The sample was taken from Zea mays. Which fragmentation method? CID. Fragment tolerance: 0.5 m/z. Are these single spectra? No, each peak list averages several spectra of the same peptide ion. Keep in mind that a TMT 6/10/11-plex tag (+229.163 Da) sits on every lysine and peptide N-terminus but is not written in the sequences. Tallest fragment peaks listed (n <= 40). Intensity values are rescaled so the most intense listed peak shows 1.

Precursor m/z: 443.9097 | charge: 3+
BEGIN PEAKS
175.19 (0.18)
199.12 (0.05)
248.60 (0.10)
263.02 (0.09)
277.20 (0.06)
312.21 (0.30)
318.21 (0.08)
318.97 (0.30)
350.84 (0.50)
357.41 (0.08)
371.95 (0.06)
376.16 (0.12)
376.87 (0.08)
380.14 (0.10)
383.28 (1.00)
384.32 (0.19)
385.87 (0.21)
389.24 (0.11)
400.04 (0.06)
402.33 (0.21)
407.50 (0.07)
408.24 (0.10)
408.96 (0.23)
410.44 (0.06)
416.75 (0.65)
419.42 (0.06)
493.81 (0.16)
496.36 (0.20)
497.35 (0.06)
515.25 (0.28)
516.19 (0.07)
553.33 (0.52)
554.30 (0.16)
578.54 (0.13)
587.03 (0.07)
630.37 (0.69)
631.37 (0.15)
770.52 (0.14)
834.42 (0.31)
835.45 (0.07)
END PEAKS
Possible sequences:
  ATIDM[+15.9949]GLAHR [confident]
Theoretical neutral mass: 1328.7074 Da
Bond coverage: 8 of 9
Ion assignments: 175.19: y1+; 312.21: y2+; 383.28: y3+; 496.36: y4+; 248.60: y4++; 553.33: y5+; 277.20: y5++; 350.84: y6++; 408.24: y7++; 402.33: b2+; 630.37: b4+; 389.24: b5++; 834.42: b6+; 578.54: b9++; 515.25: y9++ or b3+; 554.30: y5+ isotope; 631.37: b4+ isotope; 835.45: b6+ isotope